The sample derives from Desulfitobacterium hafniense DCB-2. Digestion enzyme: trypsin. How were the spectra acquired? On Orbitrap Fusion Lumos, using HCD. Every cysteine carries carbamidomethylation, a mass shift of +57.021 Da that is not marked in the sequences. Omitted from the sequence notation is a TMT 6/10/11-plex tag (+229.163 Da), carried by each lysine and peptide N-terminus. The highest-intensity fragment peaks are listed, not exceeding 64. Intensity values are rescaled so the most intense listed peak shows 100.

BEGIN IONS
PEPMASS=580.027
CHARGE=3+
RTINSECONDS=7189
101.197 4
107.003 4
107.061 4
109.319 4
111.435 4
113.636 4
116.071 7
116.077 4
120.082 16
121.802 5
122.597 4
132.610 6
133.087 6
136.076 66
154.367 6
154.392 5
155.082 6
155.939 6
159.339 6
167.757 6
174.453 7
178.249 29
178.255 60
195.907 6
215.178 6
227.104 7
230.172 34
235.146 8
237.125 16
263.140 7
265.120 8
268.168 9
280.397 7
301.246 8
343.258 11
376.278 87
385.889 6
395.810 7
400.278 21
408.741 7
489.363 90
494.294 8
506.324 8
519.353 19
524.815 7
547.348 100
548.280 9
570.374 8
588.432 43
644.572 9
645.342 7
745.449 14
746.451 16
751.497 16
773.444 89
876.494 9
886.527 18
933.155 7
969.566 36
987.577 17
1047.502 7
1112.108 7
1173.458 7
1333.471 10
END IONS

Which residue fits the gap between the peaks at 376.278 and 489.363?
The match is leucine or isoleucine (L/I): gap 113.085, residue mass 113.084.

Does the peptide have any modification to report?
Yes. What should be reported: deamidation on Q5.

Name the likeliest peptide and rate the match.
LGFPQ(deam)LTYVIK - 98%

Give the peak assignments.
- 547.348: b3
- 489.363: y2
- 773.444: b5
- 376.278: y1
- 136.076: imm Y
- 588.432: y3
- 969.566: b7-H2O
- 230.172: intact tag
- 400.278: b2
- 519.353: a3
- 886.527: b6
- 987.577: b7
- 751.497: y4
- 120.082: imm F
- 237.125: internal-TY-CO
- 745.449: a5
- 343.258: b1
- 235.146: internal-YV-CO
- 265.120: internal-TY
- 263.140: internal-YV
- 227.104: internal-PQ(deam)

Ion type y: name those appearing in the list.
y1, y2, y3 and y4.